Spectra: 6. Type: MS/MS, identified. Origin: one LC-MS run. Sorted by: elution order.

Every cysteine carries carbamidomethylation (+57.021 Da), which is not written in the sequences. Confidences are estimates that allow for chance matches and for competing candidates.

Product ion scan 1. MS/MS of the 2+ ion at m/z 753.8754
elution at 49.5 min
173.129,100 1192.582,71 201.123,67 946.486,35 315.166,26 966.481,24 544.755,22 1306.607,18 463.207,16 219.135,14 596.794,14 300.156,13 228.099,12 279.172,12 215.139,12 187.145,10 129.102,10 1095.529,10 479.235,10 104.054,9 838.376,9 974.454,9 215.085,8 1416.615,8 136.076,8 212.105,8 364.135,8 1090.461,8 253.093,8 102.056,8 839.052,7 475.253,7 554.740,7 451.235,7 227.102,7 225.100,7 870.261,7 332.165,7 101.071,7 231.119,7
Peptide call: TVNPETERPYTIS
Confidence: 0.85
Alternative assignments: none
Calculated monoisotopic mass: 1505.7362 Da
Error: +0.0 ppm
Explained intensity: 58%
Residues the ladder does not order: T1-V2, T6-T11, I12-S13
Fragment assignments:
102.06	immonium E
136.08	immonium Y
173.13	a2
187.15	int TI-CO
201.12	b2
215.14	int TI
219.14	y2
227.10	int PE
315.17	b3
475.25	int PYTI
596.79	y10++
966.48	y8
1095.53	y9
1192.58	y10

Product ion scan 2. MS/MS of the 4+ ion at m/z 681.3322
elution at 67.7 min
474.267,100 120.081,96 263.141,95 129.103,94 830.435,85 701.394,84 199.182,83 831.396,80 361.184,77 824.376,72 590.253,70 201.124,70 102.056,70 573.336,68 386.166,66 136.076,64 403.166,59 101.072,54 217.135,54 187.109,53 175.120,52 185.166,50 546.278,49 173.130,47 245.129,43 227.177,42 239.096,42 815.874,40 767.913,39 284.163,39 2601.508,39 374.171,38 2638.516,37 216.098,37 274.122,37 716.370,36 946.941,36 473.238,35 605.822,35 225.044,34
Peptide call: SRGSSDLQQSEKDASAPFEGAVLGER at M+1
Confidence: 0.90
Alternative assignments: none
Calculated monoisotopic mass: 2720.3002 Da
Explained intensity: 44%
Residues the ladder does not order: S1-D6, L7-Q8, Q9-A16, P17-F18, G20-A21, G24-E25
Fragment assignments:
101.07	immonium Q
102.06	immonium E
120.08	immonium F
175.12	y1
361.18	y3
374.17	int PFE
473.24	int QSEK
474.27	y4
573.34	y5
590.25	b6
701.39	y7
815.87	b16-NH3++
824.38	b16++
830.44	y8
831.40	b8

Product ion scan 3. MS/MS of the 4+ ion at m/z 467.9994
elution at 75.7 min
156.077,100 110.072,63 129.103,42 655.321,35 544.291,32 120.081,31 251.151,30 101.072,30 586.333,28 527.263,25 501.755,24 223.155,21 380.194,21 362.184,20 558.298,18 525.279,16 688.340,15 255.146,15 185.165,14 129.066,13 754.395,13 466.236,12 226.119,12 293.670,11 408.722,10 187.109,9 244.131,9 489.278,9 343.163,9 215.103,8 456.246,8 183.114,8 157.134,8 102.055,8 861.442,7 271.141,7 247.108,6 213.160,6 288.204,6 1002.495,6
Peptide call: HIEFQVLADKYGNVVH
Confidence: 0.99
Alternative assignments: none
Calculated monoisotopic mass: 1867.9581 Da
Error: +5.6 ppm
Explained intensity: 73%
Residues the ladder does not order: H1-I2, G12-V14
Fragment assignments:
101.07	immonium Q
102.06	immonium E
110.07	immonium H
120.08	immonium F
156.08	y1
185.17	int VL-CO
213.16	int VL
223.16	a2
226.12	y4-NH3++
244.13	int DK
251.15	b2
255.15	y2
271.14	int GNV
362.18	b3-H2O
380.19	b3
408.72	y7++
466.24	y8++
501.76	y9++
525.28	y5
527.26	b4
558.30	y10++
655.32	b5
688.34	y6
754.40	b6
1002.50	y9

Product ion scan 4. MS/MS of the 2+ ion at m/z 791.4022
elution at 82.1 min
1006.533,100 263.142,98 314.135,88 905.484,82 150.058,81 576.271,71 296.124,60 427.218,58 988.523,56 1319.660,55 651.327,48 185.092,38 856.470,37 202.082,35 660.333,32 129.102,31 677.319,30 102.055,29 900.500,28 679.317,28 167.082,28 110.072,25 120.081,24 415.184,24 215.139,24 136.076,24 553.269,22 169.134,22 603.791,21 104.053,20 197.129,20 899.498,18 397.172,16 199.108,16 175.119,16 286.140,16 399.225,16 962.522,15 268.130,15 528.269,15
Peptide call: SNSGPVHLITPSELM
Confidence: 0.90
Alternative assignments: none
Calculated monoisotopic mass: 1580.7868 Da
Error: +1.9 ppm
Explained intensity: 82%
Residues the ladder does not order: S1-N2, S3-H7, P11-E13
Fragment assignments:
102.06	immonium E
104.05	immonium M
110.07	immonium H
150.06	y1
167.08	int PS-H2O
169.13	int PV-CO
185.09	int PS
197.13	int PV
199.11	int TP
202.08	b2
215.14	int IT
263.14	y2
268.13	int TPS-H2O
286.14	int TPS
296.12	int PSE-H2O
314.14	int PSE
399.23	int ITPS
415.18	int TPSE
427.22	int PSEL
576.27	y5
651.33	b13-H2O++
660.33	b13++
677.32	y6
679.32	b7
905.48	b9
988.52	b10-H2O
1006.53	b10
1319.66	b13

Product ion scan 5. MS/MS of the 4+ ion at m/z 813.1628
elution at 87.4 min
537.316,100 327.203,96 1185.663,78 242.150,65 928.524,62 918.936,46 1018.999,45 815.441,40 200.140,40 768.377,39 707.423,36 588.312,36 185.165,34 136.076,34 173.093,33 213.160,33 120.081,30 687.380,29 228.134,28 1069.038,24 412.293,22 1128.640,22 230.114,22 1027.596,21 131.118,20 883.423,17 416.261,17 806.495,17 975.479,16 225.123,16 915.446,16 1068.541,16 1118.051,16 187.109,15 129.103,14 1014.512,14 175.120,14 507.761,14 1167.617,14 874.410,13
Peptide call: LQVDSASVDVVVSLAETPGHHSSLCLGEVSR at M+1
Confidence: 0.90
Alternative assignments: none
Calculated monoisotopic mass: 3247.6143 Da
Explained intensity: 29%
Residues the ladder does not order: L1-Q2, V3-D9, E16-T17, P18-S30
Fragment assignments:
175.12	y1
225.12	b2-NH3
242.15	b2
768.38	y14++
874.41	y16-H2O++
883.42	y16++
915.45	b9
918.94	y17++
975.48	y18++
1014.51	b10
1019.00	y19++
1068.54	y20++
1069.04	y20++ iso1
1118.05	y21++
1167.62	y22++

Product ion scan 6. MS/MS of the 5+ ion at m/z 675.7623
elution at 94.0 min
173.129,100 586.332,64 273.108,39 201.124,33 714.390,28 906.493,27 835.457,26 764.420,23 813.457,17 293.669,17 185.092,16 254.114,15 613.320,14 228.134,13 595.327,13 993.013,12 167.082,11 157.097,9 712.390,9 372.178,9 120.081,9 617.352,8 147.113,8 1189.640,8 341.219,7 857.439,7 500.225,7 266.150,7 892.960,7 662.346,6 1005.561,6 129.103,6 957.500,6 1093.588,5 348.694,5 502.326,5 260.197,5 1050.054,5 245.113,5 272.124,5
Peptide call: SISALDLVKENAKVDSADGAISPSVAAFDELLK at M+1
Confidence: 0.90
Alternative assignments: none
Calculated monoisotopic mass: 3372.7664 Da
Explained intensity: 57%
Residues the ladder does not order: S1-I2, S3-G19, I21-S22, P23-S24, E30-L31
Fragment assignments:
120.08	immonium F
129.10	y1-H2O
147.11	y1
157.10	int SP-CO
167.08	int SP-H2O
173.13	a2
185.09	int SP
201.12	b2
254.11	int SPS-H2O
260.20	y2
272.12	int SPS
502.33	y4
595.33	y11++
617.35	y5
662.35	b20+++
764.42	y6
835.46	y7
906.49	y8
957.50	b19++
993.01	b20++
1005.56	y9
1189.64	y11

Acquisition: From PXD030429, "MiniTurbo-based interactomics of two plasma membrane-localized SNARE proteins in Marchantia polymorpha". Taxonomy: Marchantia polymorpha. Peptides were produced with trypsin as the protease. Precursors were fragmented using HCD; instrument: Q Exactive.